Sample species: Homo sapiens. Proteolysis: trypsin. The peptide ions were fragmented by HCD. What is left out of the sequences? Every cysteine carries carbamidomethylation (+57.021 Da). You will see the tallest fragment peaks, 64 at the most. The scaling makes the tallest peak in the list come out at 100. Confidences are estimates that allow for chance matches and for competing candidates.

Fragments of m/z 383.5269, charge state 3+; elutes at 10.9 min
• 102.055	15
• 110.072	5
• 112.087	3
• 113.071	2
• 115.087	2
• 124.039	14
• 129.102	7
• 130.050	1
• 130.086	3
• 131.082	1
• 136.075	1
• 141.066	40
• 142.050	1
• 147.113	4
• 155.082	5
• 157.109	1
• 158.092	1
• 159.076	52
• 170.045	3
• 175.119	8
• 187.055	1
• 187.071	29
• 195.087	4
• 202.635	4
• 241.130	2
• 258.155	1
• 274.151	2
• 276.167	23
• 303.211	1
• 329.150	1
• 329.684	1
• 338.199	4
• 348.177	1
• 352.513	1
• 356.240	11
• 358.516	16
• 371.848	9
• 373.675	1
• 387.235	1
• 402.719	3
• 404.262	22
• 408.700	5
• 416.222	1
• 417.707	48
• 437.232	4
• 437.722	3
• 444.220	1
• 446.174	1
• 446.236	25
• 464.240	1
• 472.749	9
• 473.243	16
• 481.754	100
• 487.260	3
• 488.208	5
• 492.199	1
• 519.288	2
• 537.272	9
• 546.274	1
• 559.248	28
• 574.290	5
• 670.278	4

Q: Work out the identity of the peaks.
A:
147.113: y1 +K
303.211: y2 +R
404.262: y3 +T
202.635: y3 2+
519.288: y4 +D
338.199: y5 2+ +R
402.719: y6 2+ +E
446.236: y7 2+ +S
481.754: y8 2+ +A
546.274: y9 2+ +E
187.071: b2 +GE
129.102: y1-H2O
130.086: y1-NH3
387.235: y3-NH3
329.684: y5-NH3 2+
437.232: y7-H2O 2+
437.722: y7-NH3 2+
472.749: y8-H2O 2+
473.243: y8-NH3 2+
537.272: y9-H2O 2+
159.076: a2
258.155: int. TR
444.220: int. ASER
488.208: int. SERD
102.055: imm. E
112.087: imm. R-NH3

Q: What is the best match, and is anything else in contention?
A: GEASERDTRK
P(correct): 0.99

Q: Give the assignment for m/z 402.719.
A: That's y6 2+ at m/z 402.719, in other words the last 6 residues (ERDTRK), charge 2+.

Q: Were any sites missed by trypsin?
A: Missed sites: 2, after R6 and R9.

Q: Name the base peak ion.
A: What appears at m/z 481.754 is y8 2+, namely the last 8 residues (ASERDTRK), charge 2+.

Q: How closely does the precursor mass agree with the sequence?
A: The calculated m/z equals 383.5267; accordingly, the error equals +0.6 ppm.